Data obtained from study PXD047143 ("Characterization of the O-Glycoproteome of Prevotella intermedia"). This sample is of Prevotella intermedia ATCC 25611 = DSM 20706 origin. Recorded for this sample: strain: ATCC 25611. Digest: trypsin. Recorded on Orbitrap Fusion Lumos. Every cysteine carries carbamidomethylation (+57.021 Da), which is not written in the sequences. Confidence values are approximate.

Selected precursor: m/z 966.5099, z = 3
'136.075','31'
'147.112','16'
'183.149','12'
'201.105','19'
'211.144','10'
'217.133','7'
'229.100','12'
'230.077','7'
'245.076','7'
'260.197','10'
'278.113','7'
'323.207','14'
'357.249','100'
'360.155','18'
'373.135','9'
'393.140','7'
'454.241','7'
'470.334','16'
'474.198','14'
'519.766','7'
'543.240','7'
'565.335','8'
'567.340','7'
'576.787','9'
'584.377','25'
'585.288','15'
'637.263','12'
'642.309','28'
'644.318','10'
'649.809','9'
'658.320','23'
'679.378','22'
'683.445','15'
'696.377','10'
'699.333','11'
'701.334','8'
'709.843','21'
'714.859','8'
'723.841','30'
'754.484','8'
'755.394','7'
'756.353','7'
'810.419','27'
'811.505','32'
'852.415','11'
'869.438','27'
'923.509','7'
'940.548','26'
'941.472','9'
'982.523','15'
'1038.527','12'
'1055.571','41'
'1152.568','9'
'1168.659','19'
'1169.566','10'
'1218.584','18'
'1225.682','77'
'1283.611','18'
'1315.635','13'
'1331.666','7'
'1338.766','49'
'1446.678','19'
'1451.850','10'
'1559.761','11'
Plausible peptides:
  MPPKLENPFDNYIIGLDEGAVNIPLK - 0.50
  MPPKLENPFDNYILGLDEGAVNIPLK - 0.50
I/L variants: identical fragment masses.
Observed mass: 2896.508 Da
Labelled peaks, assuming the first: 147.112 y1 +K, 260.197 y2 +L, 357.249 y3 +P, 470.334 y4 +I, 584.377 y5 +N, 683.445 y6 +V, 754.484 y7 +A, 811.505 y8 +G, 940.548 y9 +E, 1055.571 y10 +D, 1168.659 y11 +L, 1225.682 y12 +G, 1338.766 y13 +I, 1451.850 y14 +I, 229.100 b2 +MP, 696.377 b6, 810.419 b7 +N, 1169.566 b10 +PFD, 585.288 b10^2, 1283.611 b11 +N, 642.309 b11^2, 1446.678 b12 +Y, 723.841 b12^2, 1559.761 b13 +I, 201.105 a2, 183.149 IP-CO internal, 211.144 IP internal, 230.077 DN internal, 245.076 DE internal, 278.113 NY internal, 323.207 PPK internal, 360.155 PFD internal, 373.135 DEGA internal, 393.140 DNY internal, 474.198 NPFD internal, 565.335 PPKLE internal, 637.263 PFDNY internal, 679.378 PPKLEN internal, 136.075 imm(Y)